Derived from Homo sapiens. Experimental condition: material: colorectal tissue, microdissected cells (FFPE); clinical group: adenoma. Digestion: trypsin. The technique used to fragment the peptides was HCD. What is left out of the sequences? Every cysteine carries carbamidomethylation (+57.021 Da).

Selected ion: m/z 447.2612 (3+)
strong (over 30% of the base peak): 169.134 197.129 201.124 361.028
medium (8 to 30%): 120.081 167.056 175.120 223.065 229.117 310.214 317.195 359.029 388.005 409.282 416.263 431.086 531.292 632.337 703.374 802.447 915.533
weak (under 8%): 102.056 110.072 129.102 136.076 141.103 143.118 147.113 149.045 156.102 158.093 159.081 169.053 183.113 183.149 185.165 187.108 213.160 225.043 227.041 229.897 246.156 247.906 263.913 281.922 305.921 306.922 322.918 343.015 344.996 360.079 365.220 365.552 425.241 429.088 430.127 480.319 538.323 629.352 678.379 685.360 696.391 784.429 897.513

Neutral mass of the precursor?
It comes to 1338.762 Da, via (m/z − 1.00728) × 3.

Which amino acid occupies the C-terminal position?
Arginine (R).

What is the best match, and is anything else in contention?
DIPVLVATDVAAR
Confidence: 99%

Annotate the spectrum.
158.09: y1-NH3, 175.12: y1, 201.12: a2, 229.12: b2, 246.16: y2, 310.21: int(IPV), 317.20: y3, 409.28: int(PVLV), 416.26: y4, 425.24: b4, 480.32: int(PVLVA), 531.29: y5, 538.32: b5, 632.34: y6, 685.36: y7-H2O, 703.37: y7, 784.43: y8-H2O, 802.45: y8, 897.51: y9-H2O, 915.53: y9

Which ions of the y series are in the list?
y1, y2, y3, y4, y5, y6, y7, y8 and y9.

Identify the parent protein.
ATP-dependent RNA helicase DDX42 (DDX42, Q86XP3), residues 548 to 560.

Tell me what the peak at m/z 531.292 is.
The annotation at m/z 531.292 is y5, which stands for the last 5 residues (DVAAR), charge 1+.